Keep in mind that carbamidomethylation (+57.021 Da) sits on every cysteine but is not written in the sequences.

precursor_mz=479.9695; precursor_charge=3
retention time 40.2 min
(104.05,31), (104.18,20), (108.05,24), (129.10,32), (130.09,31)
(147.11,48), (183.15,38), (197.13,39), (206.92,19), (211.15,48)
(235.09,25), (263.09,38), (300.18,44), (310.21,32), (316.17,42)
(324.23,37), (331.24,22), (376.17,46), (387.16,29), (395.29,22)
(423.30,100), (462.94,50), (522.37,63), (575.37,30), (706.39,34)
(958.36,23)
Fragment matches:
- y1+, 147.11
- y3+, 331.24
- y5+, 575.37
- y6+, 706.39
- b2+, 197.13
- b3+, 310.21
- b4+, 423.30
- b5+, 522.37
- y1-H2O+, 129.10
- y1-NH3+, 130.09
- int(PI-CO), 183.15
- int(PI), 211.15
- int(MM-CO), 235.09
- int(MM), 263.09
- int(MLA), 316.17
- int(PII), 324.23
- int(IMM), 376.17
- imm M, 104.05
Call: VPIIVPIMMLAIK, firm
Formula: C69H124N14O14S2
Calculated mass: 1436.8863 Da
Explained intensity: 76%
From protein: AP-3 complex subunit beta-2 (Ap3b2, Q9JME5)
Species: Mus musculus

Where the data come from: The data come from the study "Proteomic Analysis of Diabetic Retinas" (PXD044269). Sample: Mus musculus. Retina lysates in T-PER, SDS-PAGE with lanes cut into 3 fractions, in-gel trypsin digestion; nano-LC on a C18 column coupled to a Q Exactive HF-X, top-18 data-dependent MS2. The sample: strain: C57BL/6J; material: retina; extract: global proteome (no glycan enrichment). The protease used was trypsin. Ions fragmented via HCD.